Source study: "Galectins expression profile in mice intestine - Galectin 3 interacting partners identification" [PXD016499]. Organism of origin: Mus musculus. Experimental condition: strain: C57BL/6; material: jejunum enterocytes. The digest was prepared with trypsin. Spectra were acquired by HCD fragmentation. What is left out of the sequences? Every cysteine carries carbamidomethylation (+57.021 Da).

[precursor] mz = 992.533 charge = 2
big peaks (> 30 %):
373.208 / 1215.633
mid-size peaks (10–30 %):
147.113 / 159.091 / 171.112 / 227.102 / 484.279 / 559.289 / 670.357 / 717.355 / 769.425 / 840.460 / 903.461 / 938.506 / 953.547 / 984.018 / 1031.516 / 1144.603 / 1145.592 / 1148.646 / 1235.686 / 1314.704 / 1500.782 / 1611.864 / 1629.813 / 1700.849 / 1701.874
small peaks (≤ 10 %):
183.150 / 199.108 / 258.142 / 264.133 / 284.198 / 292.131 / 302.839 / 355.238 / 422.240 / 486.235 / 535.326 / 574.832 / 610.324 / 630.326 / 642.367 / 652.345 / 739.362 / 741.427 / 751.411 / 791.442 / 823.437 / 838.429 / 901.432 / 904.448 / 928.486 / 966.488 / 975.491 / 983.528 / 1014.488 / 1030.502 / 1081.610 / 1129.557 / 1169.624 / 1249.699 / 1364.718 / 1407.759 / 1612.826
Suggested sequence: [Acetyl]-KLAEWVAIQSVSAWPEK (probable, 90%)
Modifications: acetylation on the N-terminus
Monoisotopic mass: 1983.0466 Da
Protein match: Cytosolic non-specific dipeptidase (Cndp2, Q9D1A2)
Residues: 21-37
Precursor neutral mass: 1983.051 Da
Fragment assignments:
ion	m/z
y1	147.113
y3	373.208
y4	559.289
y5	630.326
y6	717.355
y8	903.461
y9	1031.516
y10	1144.603
y11	1215.633
y12	1314.704
y13	1500.782
y14	1629.813
y15	1700.849
b1	171.112
b2	284.198
b3	355.238
b4	484.279
b5	670.357
b6	769.425
b7	840.460
b8	953.547
b9	1081.610
b14	1611.864
y2-H2O	258.142
y9-NH3	1014.488
y14-NH3	1612.826
b5-H2O	652.345
b6-H2O	751.411
b7-NH3	823.437
b11-H2O	1249.699
b13-H2O	1407.759
a6	741.427
precursor-H2O 2+	983.528
precursor-NH3 2+	984.018
int. PE-CO	199.108
int. PE	227.102
int. AEWV	486.235
W immonium	159.091